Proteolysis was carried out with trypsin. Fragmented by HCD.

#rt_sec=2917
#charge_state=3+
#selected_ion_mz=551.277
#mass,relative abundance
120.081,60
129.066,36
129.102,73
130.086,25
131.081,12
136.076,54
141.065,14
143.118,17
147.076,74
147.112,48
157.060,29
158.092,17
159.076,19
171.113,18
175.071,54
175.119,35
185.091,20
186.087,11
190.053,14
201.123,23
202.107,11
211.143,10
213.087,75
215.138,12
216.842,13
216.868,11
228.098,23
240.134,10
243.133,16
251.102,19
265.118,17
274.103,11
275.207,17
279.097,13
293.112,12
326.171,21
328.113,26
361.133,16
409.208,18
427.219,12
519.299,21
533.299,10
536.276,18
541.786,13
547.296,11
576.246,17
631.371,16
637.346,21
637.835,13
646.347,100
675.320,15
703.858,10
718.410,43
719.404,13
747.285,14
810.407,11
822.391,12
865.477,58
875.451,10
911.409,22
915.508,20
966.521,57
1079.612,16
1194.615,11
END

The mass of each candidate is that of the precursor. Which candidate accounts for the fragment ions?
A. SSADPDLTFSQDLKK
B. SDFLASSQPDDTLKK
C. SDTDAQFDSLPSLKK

Which one? A, SSADPDLTFSQDLKK. Matching the b and y ions to the spectrum gives 11 for A, 3 for B and 2 for C.

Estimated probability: 99%
Labelled peaks: 120.081 imm. F, 129.102 y1-H2O, 130.086 y1-NH3, 131.081 internal SA-CO, 141.065 internal SA-H2O, 147.076 a2, 147.112 y1, 157.060 b2-H2O, 159.076 internal SA, 175.071 b2, 185.091 internal DP-CO, 213.087 internal DP, 215.138 internal LT, 228.098 b3-H2O, 274.103 internal SAD, 275.207 y2, 326.171 internal PDL, 328.113 internal DPD, 361.133 b4, 427.219 internal PDLT, 631.371 y5, 637.346 y11-H2O++, 637.835 y11-NH3++, 646.347 y11++, 703.858 y12++, 718.410 y6, 865.477 y7, 966.521 y8, 1079.612 y9